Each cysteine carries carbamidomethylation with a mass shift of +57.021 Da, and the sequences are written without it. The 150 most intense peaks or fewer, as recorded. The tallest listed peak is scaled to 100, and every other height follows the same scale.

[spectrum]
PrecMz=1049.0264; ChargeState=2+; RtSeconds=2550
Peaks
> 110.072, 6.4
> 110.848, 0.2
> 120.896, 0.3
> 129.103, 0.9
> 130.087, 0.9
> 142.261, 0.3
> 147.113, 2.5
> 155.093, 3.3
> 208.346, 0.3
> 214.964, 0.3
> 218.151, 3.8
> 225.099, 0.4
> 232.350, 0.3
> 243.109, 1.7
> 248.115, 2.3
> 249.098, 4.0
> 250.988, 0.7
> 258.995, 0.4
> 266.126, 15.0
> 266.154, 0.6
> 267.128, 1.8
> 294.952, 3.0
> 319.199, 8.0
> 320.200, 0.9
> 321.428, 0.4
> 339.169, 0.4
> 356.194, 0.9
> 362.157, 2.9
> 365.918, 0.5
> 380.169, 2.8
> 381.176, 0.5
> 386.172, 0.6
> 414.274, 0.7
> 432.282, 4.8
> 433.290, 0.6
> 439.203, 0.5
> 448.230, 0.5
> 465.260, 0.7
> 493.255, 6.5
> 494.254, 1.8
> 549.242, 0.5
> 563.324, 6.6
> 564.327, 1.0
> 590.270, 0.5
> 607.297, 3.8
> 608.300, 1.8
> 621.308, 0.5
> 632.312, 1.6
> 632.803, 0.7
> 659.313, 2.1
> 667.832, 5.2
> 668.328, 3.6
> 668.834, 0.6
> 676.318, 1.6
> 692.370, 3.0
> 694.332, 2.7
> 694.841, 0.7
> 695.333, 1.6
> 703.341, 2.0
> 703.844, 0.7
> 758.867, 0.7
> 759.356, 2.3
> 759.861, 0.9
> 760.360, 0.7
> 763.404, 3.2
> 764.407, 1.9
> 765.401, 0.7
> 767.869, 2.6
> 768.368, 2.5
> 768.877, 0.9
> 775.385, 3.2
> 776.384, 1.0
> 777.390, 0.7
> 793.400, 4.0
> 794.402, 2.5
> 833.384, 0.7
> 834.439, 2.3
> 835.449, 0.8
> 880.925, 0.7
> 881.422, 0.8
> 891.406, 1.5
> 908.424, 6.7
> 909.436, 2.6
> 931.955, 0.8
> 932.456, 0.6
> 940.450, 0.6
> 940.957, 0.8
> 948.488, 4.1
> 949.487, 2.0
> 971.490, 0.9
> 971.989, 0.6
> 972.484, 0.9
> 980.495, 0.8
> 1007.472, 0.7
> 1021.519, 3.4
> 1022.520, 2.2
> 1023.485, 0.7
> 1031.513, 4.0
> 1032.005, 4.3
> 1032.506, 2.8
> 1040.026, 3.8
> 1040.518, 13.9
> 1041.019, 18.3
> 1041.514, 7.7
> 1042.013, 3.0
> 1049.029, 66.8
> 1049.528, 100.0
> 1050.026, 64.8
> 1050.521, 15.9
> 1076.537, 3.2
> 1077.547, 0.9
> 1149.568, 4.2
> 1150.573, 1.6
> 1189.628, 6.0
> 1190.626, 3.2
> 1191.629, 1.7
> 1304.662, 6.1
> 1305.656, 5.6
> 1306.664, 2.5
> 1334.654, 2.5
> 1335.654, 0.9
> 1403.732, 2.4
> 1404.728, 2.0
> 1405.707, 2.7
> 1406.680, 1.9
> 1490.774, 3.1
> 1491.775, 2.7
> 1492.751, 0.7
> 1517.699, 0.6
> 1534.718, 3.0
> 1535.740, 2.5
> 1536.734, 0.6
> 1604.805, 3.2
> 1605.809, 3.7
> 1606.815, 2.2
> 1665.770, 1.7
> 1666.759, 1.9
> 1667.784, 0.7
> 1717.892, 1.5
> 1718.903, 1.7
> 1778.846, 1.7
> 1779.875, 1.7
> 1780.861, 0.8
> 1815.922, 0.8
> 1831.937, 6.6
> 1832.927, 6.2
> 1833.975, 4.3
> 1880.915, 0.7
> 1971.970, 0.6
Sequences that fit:
1. HQNLNSVDLQNAAEMLTAK (99%)
Modifications: none
Elemental formula: C87H145N27O31S
Theoretical neutral mass: 2096.0321 Da
Precursor mass error: +3.0 ppm
Share of listed intensity explained: 92%
Bonds covered: 18 of 18
Source protein: Rho GTPase-activating protein 29 (ARHGAP29, Q52LW3)
Residues: 93-111
Taxon: Homo sapiens
Measured neutral mass: 2096.038 Da
Residues the ladder does not order: none
Annotation:
  110.072 imm(H)
  129.103 y1-18
  130.087 y1-17
  147.113 y1
  218.151 y2
  243.109 internal QN
  248.115 b2-18
  249.098 b2-17
  266.126 b2
  267.128 b2 M+1
  319.199 y3
  320.200 y3 M+1
  356.194 internal QNL
  362.157 b3-18
  380.169 b3
  381.176 b3 M+1
  386.172 internal NAAE
  414.274 y4-18
  432.282 y4
  465.260 a4
  493.255 b4
  494.254 b4 M+1
  563.324 y5
  564.327 y5 M+1
  590.270 b5-17
  607.297 b5
  608.300 b5 M+1
  632.312 b11^2+
  659.313 b12-17^2+
  667.832 b12^2+
  668.328 b12^2+ M+1
  668.834 b12^2+ M+2
  676.318 b6-18
  692.370 y6
  694.332 b6
  695.333 b6 M+1
  703.341 b13^2+
  703.844 b13^2+ M+1
  758.867 b14-18^2+
  759.356 b14-17^2+
  759.861 b14-17^2+ M+1
  760.360 b14-17^2+ M+2
  763.404 y7
  764.407 y7 M+1
  765.401 a7
  767.869 b14^2+
  768.368 b14^2+ M+1
  775.385 b7-18
  776.384 b7-18 M+1
  777.390 b7-18 M+2
  793.400 b7
  794.402 b7 M+1
  833.384 b15^2+
  834.439 y8
  835.449 y8 M+1
  880.925 b16-18^2+
  881.422 b16-18^2+ M+1
  891.406 b8-17
  908.424 b8
  931.955 b17-17^2+
  932.456 b17-17^2+ M+1
  940.450 b17^2+
  940.957 b17^2+ M+1
  948.488 y9
  949.487 y9 M+1
  971.490 y18-18^2+
  971.989 y18-18^2+ M+1
  972.484 y18-18^2+ M+2
  980.495 y18^2+
  1021.519 b9
  1022.520 b9 M+1
  1040.026 prec-18^2+
  1040.518 prec-17^2+
  1041.019 prec-17^2+ M+1
  1041.514 prec-17^2+ M+2
  1042.013 prec-17^2+ M+3
  1049.029 prec^2+
  1049.528 prec^2+ M+1
  1050.026 prec^2+ M+2
  1050.521 prec^2+ M+3
  1076.537 y10
  1077.547 y10 M+1
  1149.568 b10
  1150.573 b10 M+1
  1189.628 y11
  1190.626 y11 M+1
  1191.629 y11 M+2
  1304.662 y12
  1305.656 y12 M+1
  1306.664 a12
  1334.654 b12
  1335.654 b12 M+1
  1403.732 y13
  1404.728 y13 M+1
  1405.707 b13
  1490.774 y14
  1491.775 y14 M+1
  1517.699 b14-17
  1534.718 b14
  1604.805 y15
  1605.809 y15 M+1
  1606.815 y15 M+2
  1665.770 b15
  1717.892 y16
  1718.903 y16 M+1
  1778.846 b16
  1831.937 y17
  1832.927 y17 M+1

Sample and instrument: The specimen is from Homo sapiens. Enzymatic digestion was performed using trypsin. Precursor fragmentation: HCD.